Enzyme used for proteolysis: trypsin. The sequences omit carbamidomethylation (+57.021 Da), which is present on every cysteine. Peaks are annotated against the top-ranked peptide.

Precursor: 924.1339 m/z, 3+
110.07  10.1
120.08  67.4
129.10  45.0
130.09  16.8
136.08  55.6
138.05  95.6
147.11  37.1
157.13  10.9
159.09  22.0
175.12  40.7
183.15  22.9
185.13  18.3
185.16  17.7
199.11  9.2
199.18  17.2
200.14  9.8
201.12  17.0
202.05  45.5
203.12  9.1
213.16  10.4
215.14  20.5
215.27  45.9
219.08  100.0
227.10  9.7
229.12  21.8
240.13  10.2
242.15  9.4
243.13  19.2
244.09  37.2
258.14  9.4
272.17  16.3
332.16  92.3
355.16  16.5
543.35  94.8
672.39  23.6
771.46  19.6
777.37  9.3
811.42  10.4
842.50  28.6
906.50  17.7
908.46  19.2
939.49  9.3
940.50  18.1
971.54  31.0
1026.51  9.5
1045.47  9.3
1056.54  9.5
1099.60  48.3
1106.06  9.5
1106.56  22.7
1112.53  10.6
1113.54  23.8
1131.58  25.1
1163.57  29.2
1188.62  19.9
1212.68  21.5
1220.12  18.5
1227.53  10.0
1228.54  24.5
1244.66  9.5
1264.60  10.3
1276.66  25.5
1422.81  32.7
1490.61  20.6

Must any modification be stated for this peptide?
Yes - oxidation on M2 and oxidation on M6.

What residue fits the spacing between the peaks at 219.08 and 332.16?
The step is 113.08; leucine or isoleucine (L/I) has residue mass 113.08 and matches it.

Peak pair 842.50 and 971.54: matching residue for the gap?
The distance between the peaks is 129.04, which fits the residue mass of glutamate (E), 129.04.

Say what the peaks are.
y1: 147.11
y5: 543.35
y6: 672.39
y7: 771.46
y8: 842.50
y9: 971.54
y10: 1099.60
y11: 1212.68
y13: 1422.81
y17^2: 939.49
y20^2: 1106.06
y21^2: 1163.57
y22^2: 1220.12
y23^2: 1276.66
b2: 219.08
b3: 332.16
y1-H2O: 129.10
y1-NH3: 130.09
y4-NH3^2: 215.14
y21-CH4SO^2: 1131.58
y23-CH4SO^2: 1244.66
int. EP-CO: 199.11
int. LS: 201.12
int. EP: 227.10
int. LD: 229.12
int. SVA-H2O: 240.13
int. LQ: 242.15
int. SVA: 258.14
imm. H: 110.07
y20^2 M+1: 1106.56

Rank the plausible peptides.
AM(ox)LLDM(ox)SVASHCPLLQEAVEPLSVK - confident, 99%

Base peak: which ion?
At m/z 219.08 the ion is b2, which denotes the first 2 residues (AM), charge 1+.

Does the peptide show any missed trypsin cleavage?
Count: 0.

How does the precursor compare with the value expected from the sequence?
The mass error is +1.7 ppm, as the calculated m/z is 924.1323.